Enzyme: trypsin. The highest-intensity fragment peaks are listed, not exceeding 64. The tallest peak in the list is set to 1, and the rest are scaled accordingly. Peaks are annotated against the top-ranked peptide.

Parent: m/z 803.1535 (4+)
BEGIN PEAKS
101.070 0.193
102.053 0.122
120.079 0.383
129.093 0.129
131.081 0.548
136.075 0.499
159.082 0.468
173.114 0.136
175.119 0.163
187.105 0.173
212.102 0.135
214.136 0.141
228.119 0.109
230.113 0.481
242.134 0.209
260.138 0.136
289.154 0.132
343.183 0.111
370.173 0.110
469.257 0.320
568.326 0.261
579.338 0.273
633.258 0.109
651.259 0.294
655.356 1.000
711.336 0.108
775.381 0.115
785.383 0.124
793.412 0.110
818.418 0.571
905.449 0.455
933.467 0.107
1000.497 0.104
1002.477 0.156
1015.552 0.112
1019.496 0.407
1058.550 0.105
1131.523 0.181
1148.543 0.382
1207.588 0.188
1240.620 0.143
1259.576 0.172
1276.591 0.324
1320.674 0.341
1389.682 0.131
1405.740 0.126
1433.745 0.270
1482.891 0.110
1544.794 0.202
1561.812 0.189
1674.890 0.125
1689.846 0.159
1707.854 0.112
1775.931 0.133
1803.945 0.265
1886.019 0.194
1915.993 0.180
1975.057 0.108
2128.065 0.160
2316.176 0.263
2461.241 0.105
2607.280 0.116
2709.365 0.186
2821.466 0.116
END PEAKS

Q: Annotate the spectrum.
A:
* 101.070 = imm(Q)
* 120.079 = imm(F)
* 131.081 = a2
* 136.075 = imm(Y)
* 175.119 = y1
* 212.102 = int TQ-H2O
* 230.113 = int TQ
* 370.173 = b4-H2O
* 469.257 = y3
* 568.326 = y4
* 655.356 = y5
* 818.418 = y6
* 905.449 = y7
* 1000.497 = y16-H2O²⁺
* 1002.477 = y8-NH3
* 1019.496 = y8
* 1131.523 = y9-NH3
* 1148.543 = y9
* 1259.576 = y10-NH3
* 1276.591 = y10
* 1389.682 = y11
* 1561.812 = y26²⁺
* 1689.846 = b15-H2O
* 1707.854 = b15
* 1915.993 = b17-H2O
* 2128.065 = y17-H2O
* 2316.176 = y19
* 2461.241 = y20-H2O
* 2709.365 = y22

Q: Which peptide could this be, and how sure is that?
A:
#1 SATQLTEYGIQHLHQLLQENSYSVFFR (99%)

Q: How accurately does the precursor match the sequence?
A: Since the calculated m/z is 803.1558, the error works out to -2.9 ppm.